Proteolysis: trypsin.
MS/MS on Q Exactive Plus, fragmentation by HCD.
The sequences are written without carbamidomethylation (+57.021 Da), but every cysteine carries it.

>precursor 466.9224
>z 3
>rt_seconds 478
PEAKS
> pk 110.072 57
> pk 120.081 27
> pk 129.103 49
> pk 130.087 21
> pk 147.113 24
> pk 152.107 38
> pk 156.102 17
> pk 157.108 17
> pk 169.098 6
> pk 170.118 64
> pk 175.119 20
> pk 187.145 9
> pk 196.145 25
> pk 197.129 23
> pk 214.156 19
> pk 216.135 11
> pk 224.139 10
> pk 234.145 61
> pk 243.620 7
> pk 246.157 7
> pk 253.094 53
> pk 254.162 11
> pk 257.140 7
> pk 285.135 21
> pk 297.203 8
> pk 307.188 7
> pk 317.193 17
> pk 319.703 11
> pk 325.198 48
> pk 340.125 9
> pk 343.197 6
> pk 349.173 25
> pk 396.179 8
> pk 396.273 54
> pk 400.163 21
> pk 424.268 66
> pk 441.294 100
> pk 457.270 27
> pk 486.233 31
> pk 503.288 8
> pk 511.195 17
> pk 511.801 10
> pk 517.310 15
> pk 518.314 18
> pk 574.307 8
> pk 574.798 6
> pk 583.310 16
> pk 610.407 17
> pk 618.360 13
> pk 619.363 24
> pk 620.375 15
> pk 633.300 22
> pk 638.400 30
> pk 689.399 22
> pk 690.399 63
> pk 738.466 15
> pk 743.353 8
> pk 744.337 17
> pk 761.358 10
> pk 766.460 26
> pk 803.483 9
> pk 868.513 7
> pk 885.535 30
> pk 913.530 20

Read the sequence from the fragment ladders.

With a charge of 3+, the precursor at m/z 466.9224 amounts to 1397.745 Da as a neutral molecule.

The y ladder begins at 19.018 (water plus a proton) and is read from the C-terminus:
y1 147.113: +128.095 = K
y2 234.145: +87.032 = S
y3 349.173: +115.028 = D
y4 486.233: +137.060 = H
y5 633.300: +147.067 = F
y6 761.358: +128.058 = Q
Going from the last y ion to the whole peptide (MH+): 637.39 = a gap (residues unknown)

From a start of one proton (1.007), the b ions read from the N-terminal end:
b2 254.162: +253.155 = a gap, perhaps P + R
b3 325.198: +71.036 = A
b4 424.268: +99.070 = V
b? 638.400: +214.132 = a gap, perhaps L/I + T
b? 766.460: +128.060 = Q
b? 913.530: +147.070 = F

Putting the steps together: [253.155]AV[214.132]QFHDSK. This is not a full sequence.

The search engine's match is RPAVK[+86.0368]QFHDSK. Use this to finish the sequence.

253.155 = RP (calculated 253.154)
214.132 = K[+86.0368] (calculated 214.132)
Whole peptide: calculated 1397.742 Da, measured 1397.745.

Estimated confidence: highly likely
Labelled peaks:
147.113  y1
234.145  y2
349.173  y3
486.233  y4
243.620  y4++
633.300  y5
761.358  y6
254.162  b2
325.198  b3
424.268  b4
638.400  b5
319.703  b5++
766.460  b6
913.530  b7
457.270  b7++
583.310  b9++
129.103  y1-H2O
130.087  y1-NH3
216.135  y2-H2O
743.353  y6-H2O
744.337  y6-NH3
307.188  b3-H2O
574.307  b9-H2O++
574.798  b9-NH3++
297.203  a3
396.273  a4
610.407  a5
738.466  a6
885.535  a7
169.098  int PA
253.094  int HD
257.140  int FH-CO
285.135  int FH
340.125  int HDS
343.197  int K[+86.0368]Q
400.163  int FHD
110.072  imm H
120.081  imm F